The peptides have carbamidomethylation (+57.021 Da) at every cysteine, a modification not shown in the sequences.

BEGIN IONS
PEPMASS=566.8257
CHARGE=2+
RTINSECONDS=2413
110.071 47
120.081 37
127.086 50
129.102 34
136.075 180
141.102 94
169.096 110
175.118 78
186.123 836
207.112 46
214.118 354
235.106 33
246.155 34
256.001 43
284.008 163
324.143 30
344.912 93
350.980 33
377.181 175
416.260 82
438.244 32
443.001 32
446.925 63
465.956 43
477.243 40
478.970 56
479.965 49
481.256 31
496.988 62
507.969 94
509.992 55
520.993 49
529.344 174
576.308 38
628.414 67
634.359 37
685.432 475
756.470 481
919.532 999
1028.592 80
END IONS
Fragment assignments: y9 at 919.532 | a2 at 186.123 | y8 at 756.470 | y7 at 685.432 | b2 at 214.118 | imm. Y at 136.075 | b3 at 377.181 | y5 at 529.344 | y4 at 416.260 | y1 at 175.118 | y6 at 628.414 | YA-CO internal at 207.112 | y2 at 246.155 | YA internal at 235.106
Plausible peptides:
1. NVYAGVLAVAR	0.99
PTMs: none
Calculated monoisotopic mass: 1131.6400 Da
Precursor mass error: -2.8 ppm
Backbone bonds with an ion: 8 of 10
Protein: Interferon regulatory factor 2-binding protein 1 (IRF2BP1, Q8IU81)
Position in protein: 284-294
Organism: Homo sapiens
Order taken from the database: N1-V2, A8-V9

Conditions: The biological material was derived from Homo sapiens. Acquired with HCD fragmentation.